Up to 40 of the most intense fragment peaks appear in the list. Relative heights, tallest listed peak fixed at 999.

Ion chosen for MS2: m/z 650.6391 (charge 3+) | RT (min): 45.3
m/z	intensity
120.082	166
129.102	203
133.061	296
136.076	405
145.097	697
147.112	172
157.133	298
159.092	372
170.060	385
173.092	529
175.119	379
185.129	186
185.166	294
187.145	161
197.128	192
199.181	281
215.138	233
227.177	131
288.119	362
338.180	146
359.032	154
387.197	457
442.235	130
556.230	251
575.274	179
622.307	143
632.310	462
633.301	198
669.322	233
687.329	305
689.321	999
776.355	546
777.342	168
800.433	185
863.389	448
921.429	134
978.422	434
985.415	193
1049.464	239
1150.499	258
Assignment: TADGTQLLTADSSGGSTPDR
Probability: 99%
Mass error: -1.0 ppm
Bond coverage: 13 of 19
Protein match: Sushi domain-containing protein 2 (SUSD2, Q9UGT4)
Species: Homo sapiens
Cleavage: one end was not made by the enzyme
Peak labels: 145.097 = a2; 173.092 = b2; 175.119 = y1; 187.145 = int LT-CO; 197.128 = int LT-H2O; 199.181 = int LL-CO; 215.138 = int LT; 227.177 = int LL; 288.119 = b3; 387.197 = y3; 556.230 = b6-H2O; 575.274 = y5; 632.310 = y6; 669.322 = b7-H2O; 687.329 = b7; 689.321 = y7; 776.355 = y8; 863.389 = y9; 978.422 = y10; 1049.464 = y11; 1150.499 = y12

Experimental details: Sample organism: Homo sapiens. Peptides were produced with trypsin as the protease. MS/MS on Orbitrap Exploris 480, fragmentation by HCD.